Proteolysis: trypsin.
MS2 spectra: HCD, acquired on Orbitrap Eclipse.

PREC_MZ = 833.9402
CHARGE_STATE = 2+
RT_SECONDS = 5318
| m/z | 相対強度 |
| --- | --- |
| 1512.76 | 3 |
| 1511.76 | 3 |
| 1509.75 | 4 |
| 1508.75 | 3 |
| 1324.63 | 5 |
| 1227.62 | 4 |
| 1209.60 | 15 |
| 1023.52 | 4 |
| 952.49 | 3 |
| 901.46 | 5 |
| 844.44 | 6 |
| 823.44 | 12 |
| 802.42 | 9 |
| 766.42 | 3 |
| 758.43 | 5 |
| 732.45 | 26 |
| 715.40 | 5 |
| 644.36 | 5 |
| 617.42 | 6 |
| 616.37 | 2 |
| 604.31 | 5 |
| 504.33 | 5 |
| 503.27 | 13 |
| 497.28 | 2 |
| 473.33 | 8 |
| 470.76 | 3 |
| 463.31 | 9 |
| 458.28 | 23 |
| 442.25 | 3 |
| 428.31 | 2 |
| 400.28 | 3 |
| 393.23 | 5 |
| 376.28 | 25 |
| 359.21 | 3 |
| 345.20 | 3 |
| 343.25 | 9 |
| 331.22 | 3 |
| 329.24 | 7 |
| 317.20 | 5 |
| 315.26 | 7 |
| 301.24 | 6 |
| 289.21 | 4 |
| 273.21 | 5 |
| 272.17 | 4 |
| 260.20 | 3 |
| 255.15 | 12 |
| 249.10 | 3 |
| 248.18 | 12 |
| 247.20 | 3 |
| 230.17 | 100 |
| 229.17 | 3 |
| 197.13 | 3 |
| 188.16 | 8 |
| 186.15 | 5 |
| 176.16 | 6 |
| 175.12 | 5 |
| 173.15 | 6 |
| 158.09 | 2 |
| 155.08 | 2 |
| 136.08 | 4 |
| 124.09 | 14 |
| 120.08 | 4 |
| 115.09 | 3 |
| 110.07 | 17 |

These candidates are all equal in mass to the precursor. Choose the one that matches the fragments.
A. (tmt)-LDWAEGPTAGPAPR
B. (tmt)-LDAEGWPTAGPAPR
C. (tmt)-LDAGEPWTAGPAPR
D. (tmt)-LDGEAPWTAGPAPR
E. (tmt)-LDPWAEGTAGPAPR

Candidate A: (tmt)-LDWAEGPTAGPAPR.

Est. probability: 99%
Peak labels: tag ion = 230.17; b2 = 458.28; y12 = 1209.60; y2-NH3 = 255.15; y9 = 823.44; b1 = 343.25; a1 = 315.26; b5 = 844.44; y13 = 1324.63; b3 = 644.36; y1 = 175.12; b6 = 901.46; b4 = 715.40; y2 = 272.17; b10 = 1227.62; y11 = 1023.52; y10 = 952.49; y8 = 766.42; y1-NH3 = 158.09; y5 = 497.28; a3 = 616.37